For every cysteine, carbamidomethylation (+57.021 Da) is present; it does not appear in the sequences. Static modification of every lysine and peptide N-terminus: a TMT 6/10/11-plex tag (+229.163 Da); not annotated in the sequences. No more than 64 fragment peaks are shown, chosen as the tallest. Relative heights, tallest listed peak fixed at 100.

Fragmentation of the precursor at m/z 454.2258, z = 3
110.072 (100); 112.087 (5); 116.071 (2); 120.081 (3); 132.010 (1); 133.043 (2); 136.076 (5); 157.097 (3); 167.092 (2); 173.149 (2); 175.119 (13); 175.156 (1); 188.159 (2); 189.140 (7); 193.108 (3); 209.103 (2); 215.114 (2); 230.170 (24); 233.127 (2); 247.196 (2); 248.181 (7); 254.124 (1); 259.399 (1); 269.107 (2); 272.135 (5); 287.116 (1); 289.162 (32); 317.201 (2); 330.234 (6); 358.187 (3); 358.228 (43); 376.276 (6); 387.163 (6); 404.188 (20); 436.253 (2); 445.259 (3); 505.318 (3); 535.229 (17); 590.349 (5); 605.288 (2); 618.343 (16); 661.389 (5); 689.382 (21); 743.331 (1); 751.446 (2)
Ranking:
1. QPYAHMN[Deamidated]GGR (confident)
Modified residues: deamidation on N7
Molecular formula: C55[13C]4H90N17[15N]O17S
Theoretical neutral mass: 1359.6557 Da
Matched intensity: 84%
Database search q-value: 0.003
Assignments:
  110.072 H immonium
  112.087 R-17 immonium
  136.076 Y immonium
  175.119 y1
  209.103 internal-AH
  215.114 y2-17
  230.170 whole tag
  269.107 internal-HM
  272.135 y3-17
  289.162 y3
  330.234 a1
  358.228 b1
  387.163 y4-17
  404.188 y4
  535.229 y5
  590.349 a3
  618.343 b3
  661.389 a4
  689.382 b4
  743.331 y7

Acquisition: The sample comes from Homo sapiens. Sample details: material: lysate mix of HEK293, K-562, HepG2 cells and placenta; method: kinobeads pull-down, TMT labelled. The peptides result from digestion with trypsin.